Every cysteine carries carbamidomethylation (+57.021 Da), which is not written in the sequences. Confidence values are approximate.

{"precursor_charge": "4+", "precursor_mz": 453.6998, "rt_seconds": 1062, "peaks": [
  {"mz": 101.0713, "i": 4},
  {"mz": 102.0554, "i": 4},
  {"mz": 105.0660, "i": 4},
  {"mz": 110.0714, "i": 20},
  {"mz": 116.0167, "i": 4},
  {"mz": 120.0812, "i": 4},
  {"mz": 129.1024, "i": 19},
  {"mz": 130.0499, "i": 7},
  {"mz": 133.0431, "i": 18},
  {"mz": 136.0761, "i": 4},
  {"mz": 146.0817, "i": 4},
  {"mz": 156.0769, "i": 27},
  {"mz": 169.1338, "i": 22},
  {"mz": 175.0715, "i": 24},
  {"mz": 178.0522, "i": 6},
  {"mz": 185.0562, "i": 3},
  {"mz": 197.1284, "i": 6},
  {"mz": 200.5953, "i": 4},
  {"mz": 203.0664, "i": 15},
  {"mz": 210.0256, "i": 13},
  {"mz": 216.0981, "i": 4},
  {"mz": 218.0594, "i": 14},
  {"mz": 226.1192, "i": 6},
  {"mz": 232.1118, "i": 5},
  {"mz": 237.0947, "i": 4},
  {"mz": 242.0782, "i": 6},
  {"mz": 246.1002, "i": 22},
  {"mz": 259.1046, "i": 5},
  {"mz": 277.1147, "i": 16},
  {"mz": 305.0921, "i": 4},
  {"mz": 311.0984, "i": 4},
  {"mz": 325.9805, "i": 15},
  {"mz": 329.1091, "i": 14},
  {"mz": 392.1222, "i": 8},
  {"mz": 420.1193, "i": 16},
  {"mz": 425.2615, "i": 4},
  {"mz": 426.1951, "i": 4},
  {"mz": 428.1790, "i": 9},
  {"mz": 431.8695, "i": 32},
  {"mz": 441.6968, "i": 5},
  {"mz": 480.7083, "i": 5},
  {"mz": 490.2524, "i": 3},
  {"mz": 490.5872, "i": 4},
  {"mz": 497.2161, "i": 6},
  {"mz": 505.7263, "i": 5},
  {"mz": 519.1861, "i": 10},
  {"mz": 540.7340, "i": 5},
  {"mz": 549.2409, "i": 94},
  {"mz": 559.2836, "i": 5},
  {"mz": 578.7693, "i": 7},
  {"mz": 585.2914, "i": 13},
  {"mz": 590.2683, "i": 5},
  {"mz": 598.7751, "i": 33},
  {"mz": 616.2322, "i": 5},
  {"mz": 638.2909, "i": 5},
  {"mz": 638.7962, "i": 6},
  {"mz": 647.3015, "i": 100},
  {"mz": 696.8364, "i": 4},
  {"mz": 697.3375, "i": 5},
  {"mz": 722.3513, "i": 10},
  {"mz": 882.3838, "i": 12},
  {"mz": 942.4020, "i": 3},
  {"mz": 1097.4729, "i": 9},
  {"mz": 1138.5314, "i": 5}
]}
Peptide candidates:
1. DSGCVPVSQCHCRLH (prob. 99%)
PTMs: only the fixed ones
Theoretical neutral mass: 1810.7661 Da
Share of listed intensity explained: 71%
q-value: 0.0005
From protein: Mucin-2 (MUC2, Q02817)
Residues: 342-356
Observed mass: 1810.770 Da
Explained peaks: 647.3015 = y10++ | 549.2409 = y8++ | 598.7751 = y9++ | 431.8695 = y10+++ | 156.0769 = y1+ | 175.0715 = a2+ | 169.1338 = int VP-CO | 110.0714 = imm(H) | 133.0431 = imm(C(cam)) | 420.1193 = b4+ | 203.0664 = b2+ | 218.0594 = int GC | 585.2914 = y4+ | 882.3838 = y6+ | 722.3513 = y5+ | 519.1861 = b5+ | 1097.4729 = y8+ | 392.1222 = a4+ | 638.7962 = y10-H2O++ iso1 | 197.1284 = int VP | 242.0782 = b3-H2O+ | 497.2161 = y7-NH3++ | 441.6968 = y6++ | 638.2909 = y10-H2O++ | 505.7263 = y7++ | 697.3375 = y11++ iso1 | 101.0713 = imm(Q) | 696.8364 = y11++ | 216.0981 = int SQ | 305.0921 = int SGC | 425.2615 = y3+ | 185.0562 = b2-H2O+

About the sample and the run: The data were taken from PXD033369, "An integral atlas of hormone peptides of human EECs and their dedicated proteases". The sample originates from Homo sapiens. Data were acquired on peptides that had not been treated with a protease. Which instrument? Orbitrap Exploris 480.